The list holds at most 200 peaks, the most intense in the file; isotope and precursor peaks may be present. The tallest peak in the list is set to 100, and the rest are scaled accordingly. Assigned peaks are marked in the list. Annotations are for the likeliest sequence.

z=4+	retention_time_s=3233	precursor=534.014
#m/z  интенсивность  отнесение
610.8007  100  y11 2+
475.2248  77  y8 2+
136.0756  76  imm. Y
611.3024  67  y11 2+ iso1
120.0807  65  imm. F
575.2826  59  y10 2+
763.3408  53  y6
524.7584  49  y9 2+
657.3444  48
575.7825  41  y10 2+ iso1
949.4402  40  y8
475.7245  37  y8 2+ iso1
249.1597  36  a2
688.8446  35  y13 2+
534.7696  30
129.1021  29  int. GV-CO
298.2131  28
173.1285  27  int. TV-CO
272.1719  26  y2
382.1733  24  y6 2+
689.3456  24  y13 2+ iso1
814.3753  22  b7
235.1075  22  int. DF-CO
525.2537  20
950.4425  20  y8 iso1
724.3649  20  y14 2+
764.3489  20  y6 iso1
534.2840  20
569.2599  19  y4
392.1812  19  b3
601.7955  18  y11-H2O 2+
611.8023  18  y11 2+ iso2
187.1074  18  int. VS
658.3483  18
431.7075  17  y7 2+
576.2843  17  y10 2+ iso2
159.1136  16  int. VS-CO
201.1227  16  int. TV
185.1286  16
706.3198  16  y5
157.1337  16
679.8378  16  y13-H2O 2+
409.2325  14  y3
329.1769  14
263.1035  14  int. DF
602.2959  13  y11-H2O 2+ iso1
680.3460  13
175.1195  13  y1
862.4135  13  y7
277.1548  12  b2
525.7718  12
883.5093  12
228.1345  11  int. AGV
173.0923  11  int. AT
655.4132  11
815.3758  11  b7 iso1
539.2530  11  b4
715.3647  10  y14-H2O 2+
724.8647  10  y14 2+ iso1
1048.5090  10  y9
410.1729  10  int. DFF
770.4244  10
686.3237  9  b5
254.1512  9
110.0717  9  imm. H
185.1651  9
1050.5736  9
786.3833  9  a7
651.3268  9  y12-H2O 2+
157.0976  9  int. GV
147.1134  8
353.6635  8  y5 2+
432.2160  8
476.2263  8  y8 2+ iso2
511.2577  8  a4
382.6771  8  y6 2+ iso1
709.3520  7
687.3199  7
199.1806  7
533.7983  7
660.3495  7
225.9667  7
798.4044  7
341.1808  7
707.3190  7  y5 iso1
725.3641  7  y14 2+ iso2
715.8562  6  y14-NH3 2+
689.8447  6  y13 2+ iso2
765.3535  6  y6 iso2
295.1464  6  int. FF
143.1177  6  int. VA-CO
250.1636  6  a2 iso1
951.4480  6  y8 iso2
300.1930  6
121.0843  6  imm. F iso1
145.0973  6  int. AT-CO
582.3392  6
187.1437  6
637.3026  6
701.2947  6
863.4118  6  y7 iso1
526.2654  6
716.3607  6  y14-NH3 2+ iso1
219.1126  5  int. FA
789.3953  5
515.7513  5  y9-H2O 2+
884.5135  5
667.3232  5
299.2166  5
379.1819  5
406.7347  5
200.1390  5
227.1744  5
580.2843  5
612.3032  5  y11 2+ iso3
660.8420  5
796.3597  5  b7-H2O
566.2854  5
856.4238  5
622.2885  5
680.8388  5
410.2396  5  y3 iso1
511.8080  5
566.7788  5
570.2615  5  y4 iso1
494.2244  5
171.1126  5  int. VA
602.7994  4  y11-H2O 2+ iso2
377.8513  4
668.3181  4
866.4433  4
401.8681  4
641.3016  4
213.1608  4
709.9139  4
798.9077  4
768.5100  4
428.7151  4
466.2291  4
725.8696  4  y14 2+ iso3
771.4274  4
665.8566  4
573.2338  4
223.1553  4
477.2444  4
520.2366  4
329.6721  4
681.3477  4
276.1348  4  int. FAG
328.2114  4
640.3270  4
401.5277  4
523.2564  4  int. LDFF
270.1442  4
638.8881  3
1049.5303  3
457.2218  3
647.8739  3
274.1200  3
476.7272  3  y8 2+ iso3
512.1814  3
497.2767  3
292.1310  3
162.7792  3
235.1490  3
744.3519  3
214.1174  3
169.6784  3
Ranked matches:
- YLDFFAGVATVSVGHC[Carbamidomethyl]HPR (99%)
Monoisotopic mass: 2132.0262 Da
Share of listed intensity explained: 71%
Cleavages seen: 17 of 18
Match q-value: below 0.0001
Order not fixed by the main ion series: Y1-L2

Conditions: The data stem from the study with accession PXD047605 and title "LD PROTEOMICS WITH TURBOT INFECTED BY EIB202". Material from Scophthalmus maximus was analysed. Sample details: material: liver lipid droplets; time: 48 hours post-injection; treatment: PBS injection (control). Proteins were subjected to digestion with trypsin. These are HCD spectra acquired on Q Exactive HF.